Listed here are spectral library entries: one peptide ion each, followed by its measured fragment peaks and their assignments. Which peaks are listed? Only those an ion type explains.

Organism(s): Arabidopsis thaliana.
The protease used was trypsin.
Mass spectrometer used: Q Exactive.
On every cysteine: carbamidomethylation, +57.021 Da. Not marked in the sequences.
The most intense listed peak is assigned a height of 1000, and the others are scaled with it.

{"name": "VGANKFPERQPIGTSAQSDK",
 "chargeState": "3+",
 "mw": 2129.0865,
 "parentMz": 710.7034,
 "mz": [147.113, 157.097, 226.119, 228.135, 243.109, 243.145, 262.139, 349.171, 470.273, 511.264, 548.265, 599.328, 600.312, 617.337, 748.874, 757.384, 793.371, 830.920, 894.974, 1003.500],
 "intensity": [406, 341, 557, 145, 24, 86, 260, 412, 92, 49, 183, 55, 89, 336, 87, 1000, 456, 610, 79, 178],
 "ion": ["y1", "b2", "internal QP", "b3", "internal GAN", "internal NK", "y2", "y3", "b5", "internal PERQ", "y5", "b6-H2O", "b6-NH3", "b6", "y14-NH3++", "y14++", "y8", "y15++", "y16++", "y10"]}
Estimated confidence: very strong, 99%

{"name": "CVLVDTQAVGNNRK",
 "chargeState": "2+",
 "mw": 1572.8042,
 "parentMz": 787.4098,
 "mz": [129.102, 133.043, 185.164, 213.160, 232.111, 260.106, 373.190, 571.297, 588.321, 687.386, 741.406, 758.423, 886.485, 987.529, 1085.532, 1102.559, 1184.606, 1201.627, 1314.715],
 "intensity": [83, 56, 47, 25, 1000, 794, 414, 44, 211, 122, 12, 214, 115, 323, 93, 520, 25, 294, 254],
 "ion": ["y1-H2O", "a1", "internal VL-CO", "internal VL", "a2", "b2", "b3", "y5-NH3", "y5", "y6", "y7-NH3", "y7", "y8", "y9", "y10-NH3", "y10", "y11-NH3", "y11", "y12"]}
Estimated confidence: very strong, 99%